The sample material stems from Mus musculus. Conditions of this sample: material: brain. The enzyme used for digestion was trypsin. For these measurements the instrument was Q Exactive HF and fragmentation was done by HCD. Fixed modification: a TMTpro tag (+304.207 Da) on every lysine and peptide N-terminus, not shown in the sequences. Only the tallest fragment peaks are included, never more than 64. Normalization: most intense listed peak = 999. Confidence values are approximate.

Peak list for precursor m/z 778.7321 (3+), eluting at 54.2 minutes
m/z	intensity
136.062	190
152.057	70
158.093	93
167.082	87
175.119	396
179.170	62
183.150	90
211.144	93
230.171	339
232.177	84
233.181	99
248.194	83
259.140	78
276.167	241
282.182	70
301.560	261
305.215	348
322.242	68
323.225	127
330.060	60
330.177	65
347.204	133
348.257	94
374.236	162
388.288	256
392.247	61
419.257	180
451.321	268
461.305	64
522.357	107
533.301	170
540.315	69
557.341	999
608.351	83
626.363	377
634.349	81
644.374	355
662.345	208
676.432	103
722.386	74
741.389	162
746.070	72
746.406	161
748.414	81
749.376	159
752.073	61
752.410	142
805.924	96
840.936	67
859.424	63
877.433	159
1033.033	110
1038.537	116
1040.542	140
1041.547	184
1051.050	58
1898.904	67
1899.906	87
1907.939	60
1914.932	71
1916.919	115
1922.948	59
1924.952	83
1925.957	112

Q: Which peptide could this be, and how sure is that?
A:
1) NNESQWKDS(ph)PLATR: very high

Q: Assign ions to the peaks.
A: 557.34 -> y5 | 175.12 -> y1 | 626.36 -> y6-H3PO4 | 305.22 -> tag ion | 276.17 -> y2 | 662.35 -> b3 | 419.26 -> b1 | 533.30 -> b2 | 741.39 -> y7-H3PO4 | 746.41 -> p-H3PO4 3+ M+1 | 877.43 -> b5 | 749.38 -> b4 | 347.20 -> y3 | 805.92 -> b8 2+ | 158.09 -> y1-NH3 | 211.14 -> int(PL) | 183.15 -> int(PL-CO) | 1899.91 -> y13-NH3 M+1 | 634.35 -> a3 | 748.41 -> b7 2+ | 259.14 -> y2-NH3 | 746.07 -> p-H3PO4 3+ | 282.18 -> int(PLA) | 540.32 -> y5-NH3 | 1898.90 -> y13-NH3 | 330.18 -> y3-NH3 | 859.42 -> b5-H2O

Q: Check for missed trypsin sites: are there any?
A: 1 (after K7).